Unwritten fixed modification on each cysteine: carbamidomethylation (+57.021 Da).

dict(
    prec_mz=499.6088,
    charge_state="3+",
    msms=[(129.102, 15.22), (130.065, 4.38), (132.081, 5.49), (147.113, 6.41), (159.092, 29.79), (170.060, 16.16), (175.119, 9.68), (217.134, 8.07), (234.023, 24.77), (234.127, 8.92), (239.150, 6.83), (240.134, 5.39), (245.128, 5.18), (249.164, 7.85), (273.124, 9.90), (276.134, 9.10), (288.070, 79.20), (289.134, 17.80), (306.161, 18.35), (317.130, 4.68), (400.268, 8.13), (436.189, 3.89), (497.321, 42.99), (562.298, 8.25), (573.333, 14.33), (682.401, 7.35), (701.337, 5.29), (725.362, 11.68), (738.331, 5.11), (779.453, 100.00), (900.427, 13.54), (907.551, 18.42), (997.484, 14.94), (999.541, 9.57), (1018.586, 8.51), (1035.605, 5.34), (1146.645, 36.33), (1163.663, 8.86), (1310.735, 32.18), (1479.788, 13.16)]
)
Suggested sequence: WFQQKPGQPPKR - 99%
Modifications: none | Formula: C70H105N21O16 | Monoisotopic mass: 1495.8048 Da | Mass error: -0.2 ppm | Explained intensity: 53% | Backbone bonds with an ion: 9 of 11 | Residues the ladder does not order: G7-Q8, P10-K11
Explained peaks: 175.119 (y1) | 400.268 (y3) | 497.321 (y4) | 249.164 (y4++) | 682.401 (y6) | 779.453 (y7) | 907.551 (y8) | 1035.605 (y9) | 1163.663 (y10) | 1310.735 (y11) | 1018.586 (y9-NH3) | 1146.645 (y10-NH3) | 701.337 (b5-NH3) | 306.161 (a2) | 276.134 (int(FQ)) | 159.092 (Imm-W)

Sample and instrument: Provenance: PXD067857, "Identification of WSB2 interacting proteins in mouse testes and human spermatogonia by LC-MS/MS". Organisms in this study: Homo sapiens and Mus musculus. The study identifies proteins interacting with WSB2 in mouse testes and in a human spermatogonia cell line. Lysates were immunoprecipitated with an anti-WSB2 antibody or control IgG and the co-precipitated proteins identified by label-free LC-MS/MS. The sample: material: spermatogonia cell line lysate; treatment: anti-WSB2 pull-down. The peptides come from proteins digested with trypsin. Acquisition instrument: Orbitrap Fusion Lumos. The peak lists were processed by MaxQuant, which moves fragments of known charge to their 1+ m/z.